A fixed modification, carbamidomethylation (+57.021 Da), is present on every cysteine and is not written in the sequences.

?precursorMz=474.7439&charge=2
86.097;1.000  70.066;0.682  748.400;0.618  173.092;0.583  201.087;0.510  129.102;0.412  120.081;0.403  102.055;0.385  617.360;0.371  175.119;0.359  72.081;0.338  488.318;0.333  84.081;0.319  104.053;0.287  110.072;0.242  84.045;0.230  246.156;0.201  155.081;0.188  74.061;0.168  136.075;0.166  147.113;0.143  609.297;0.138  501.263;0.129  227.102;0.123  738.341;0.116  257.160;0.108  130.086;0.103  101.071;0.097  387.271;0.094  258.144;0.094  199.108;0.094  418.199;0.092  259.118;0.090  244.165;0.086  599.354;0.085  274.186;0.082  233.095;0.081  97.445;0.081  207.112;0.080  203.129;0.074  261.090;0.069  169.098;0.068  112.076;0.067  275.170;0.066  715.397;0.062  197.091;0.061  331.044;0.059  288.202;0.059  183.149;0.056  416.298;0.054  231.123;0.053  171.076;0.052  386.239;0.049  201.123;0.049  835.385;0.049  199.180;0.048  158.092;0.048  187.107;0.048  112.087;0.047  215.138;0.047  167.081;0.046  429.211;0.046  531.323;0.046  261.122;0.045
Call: AEMETLVR
Reliability: very high
PTMs: none
Elemental formula: C39H69N11O14S
Calculated monoisotopic mass: 947.4746 Da
Precursor error: -1.4 ppm
Intensity explained: 53%
Bond coverage: 6 of 7
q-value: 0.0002
Protein match: Dihydropyrimidinase-related protein 5 (Dpysl5, Q9EQF6)
Protein positions: 143-150
Observed mass: 947.473 Da
Peak assignments: y1 at 175.119, y2 at 274.186, y3 at 387.271, y4 at 488.318, y5 at 617.360, y6 at 748.400, b2 at 201.087, y1-NH3 at 158.092, y2-NH3 at 257.160, y5-H2O at 599.354, a2 at 173.092, int. TL at 215.138, int. EM-CO at 233.095, int. EM at 261.090, V immonium at 72.081, T immonium at 74.061, E-H2O immonium at 84.045, L/I immonium at 86.097, E immonium at 102.055, M immonium at 104.053, R-NH3 immonium at 112.087

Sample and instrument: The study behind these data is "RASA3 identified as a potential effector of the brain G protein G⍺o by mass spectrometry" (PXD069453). The sample was prepared from Mus musculus. The sample: material: whole brain lysate immunoprecipitate; treatment: control IgG IP; extract: gel plug in-gel tryptic digest. The sample was digested using trypsin. MS/MS on Q Exactive Plus, fragmentation by HCD.